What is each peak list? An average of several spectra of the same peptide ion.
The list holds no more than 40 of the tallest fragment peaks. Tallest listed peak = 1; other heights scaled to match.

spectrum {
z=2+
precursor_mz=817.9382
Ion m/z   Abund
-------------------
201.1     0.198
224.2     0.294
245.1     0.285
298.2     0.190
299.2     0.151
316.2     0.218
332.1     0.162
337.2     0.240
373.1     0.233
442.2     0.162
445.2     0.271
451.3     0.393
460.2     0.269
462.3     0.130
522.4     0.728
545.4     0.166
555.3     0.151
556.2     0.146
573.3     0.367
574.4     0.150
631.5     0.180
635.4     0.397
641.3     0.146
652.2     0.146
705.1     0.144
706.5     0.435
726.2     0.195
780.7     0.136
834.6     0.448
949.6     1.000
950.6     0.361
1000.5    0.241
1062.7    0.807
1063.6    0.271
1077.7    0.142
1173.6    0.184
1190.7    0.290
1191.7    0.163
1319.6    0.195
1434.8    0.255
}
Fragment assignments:
1062.7  y10
573.3  b5
1190.7  y11
1063.6  y10 13C
445.2  b4 or y4
1434.8  y13
316.2  b3
201.1  b2
1319.6  y12
298.2  b3-H2O
1173.6  b11-NH3
545.4  a5
1191.7  y11 13C
555.3  b5-H2O
574.4  b5 13C
First choice: ISDEQL(+6.02)DQAIANIAK - 90%
Elemental formula: C63[13C]6H117N19O26
Calculated monoisotopic mass: 1633.8618 Da
Matched intensity: 35%
Species: Escherichia coli
Order taken from the database: I1-S2, L6-K15

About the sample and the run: Material from Escherichia coli was analysed. Fragmentation = HCD. Expect fragment mass errors of up to 0.5 m/z.